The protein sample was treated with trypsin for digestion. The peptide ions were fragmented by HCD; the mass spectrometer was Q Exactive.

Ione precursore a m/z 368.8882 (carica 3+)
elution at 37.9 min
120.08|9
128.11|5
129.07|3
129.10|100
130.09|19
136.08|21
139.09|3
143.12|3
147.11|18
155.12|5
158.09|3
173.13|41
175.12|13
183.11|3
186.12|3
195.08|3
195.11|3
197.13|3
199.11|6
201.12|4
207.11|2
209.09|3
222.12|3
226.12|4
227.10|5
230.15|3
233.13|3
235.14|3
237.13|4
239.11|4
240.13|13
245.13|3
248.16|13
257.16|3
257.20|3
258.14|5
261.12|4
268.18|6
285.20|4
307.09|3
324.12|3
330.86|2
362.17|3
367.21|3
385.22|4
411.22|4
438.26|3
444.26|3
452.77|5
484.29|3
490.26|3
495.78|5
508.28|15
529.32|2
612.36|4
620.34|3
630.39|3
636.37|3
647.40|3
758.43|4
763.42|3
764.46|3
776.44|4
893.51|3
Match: TVKRPFTQK - 98%
PTMs: none
Formula: C50H85N15O13
Precursor mass error: -2.1 ppm
Intensity explained: 50%
Backbone bonds with an ion: 4 of 8
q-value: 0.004
Observed mass: 1103.643 Da
Marked peaks: 129.10 [y1-H2O+] | 173.13 [a2+] | 130.09 [y1-NH3+] | 147.11 [y1+] | 120.08 [imm(F)] | 258.14 [y2-NH3+] | 452.77 [y7++] | 201.12 [b2+] | 758.43 [y6-H2O+] | 776.44 [y6+] | 620.34 [y5+] | 444.26 [y7-NH3++] | 183.11 [b2-H2O+] | 257.16 [y2-H2O+] | 529.32 [int. KRPF]
Another precursor seems to contribute: NPEKKPYTK, 3+, precursor 368.87. Ions: 248.16 [y2+] | 411.22 [y3+] | 508.28 [y4+] | 636.37 [y5+] | 764.46 [y6+] | 893.51 [y7+]